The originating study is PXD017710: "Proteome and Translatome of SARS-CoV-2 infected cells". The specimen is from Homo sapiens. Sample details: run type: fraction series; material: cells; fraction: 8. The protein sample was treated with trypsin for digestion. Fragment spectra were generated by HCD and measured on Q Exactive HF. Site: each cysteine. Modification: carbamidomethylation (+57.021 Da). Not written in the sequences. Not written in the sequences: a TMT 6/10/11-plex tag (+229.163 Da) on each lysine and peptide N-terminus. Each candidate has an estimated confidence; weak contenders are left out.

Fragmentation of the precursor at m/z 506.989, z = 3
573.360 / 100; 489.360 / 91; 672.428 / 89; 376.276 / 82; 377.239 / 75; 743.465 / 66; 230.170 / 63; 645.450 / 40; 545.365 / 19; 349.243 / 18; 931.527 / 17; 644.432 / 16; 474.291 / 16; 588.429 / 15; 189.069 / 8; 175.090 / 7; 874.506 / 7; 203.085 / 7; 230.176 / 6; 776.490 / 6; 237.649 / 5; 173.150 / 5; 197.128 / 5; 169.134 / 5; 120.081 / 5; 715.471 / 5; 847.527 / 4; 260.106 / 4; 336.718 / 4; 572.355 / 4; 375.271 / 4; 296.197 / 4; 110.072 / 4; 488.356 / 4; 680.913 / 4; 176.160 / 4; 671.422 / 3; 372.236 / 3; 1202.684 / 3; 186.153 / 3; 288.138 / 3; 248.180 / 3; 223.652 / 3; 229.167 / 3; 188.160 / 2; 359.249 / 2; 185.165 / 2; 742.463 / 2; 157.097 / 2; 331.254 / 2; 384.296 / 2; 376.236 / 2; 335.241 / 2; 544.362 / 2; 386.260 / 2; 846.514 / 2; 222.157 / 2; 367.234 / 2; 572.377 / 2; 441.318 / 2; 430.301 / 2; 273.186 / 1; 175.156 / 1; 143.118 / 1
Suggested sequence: FPVVAMGVLK (very strong)
Modifications: only the fixed ones | Formula: C67[13C]8H125N13[15N]2O15S | Explained intensity: 89% | Bond coverage: 9 of 9 | Species: Homo sapiens | Measured neutral mass: 1517.945 Da
Annotation: b3 at 573.36, y2 at 489.36, b4 at 672.43, y1 at 376.28, b1 at 377.24, b5 at 743.47, cleaved tag at 230.17, y4 at 645.45, a3 at 545.37, a1 at 349.24, b7 at 931.53, a4 at 644.43, b2 at 474.29, y3 at 588.43, MG internal at 189.07, AM-28 internal at 175.09, b6 at 874.51, AM internal at 203.09, y5 at 776.49, PV internal at 197.13, PV-28 internal at 169.13, immonium F at 120.08, a5 at 715.47, y6 at 847.53, AMG internal at 260.11, PVV internal at 296.20, MGV internal at 288.14, y1-17 at 359.25, GV internal at 157.10, a6 at 846.51, PVVA internal at 367.23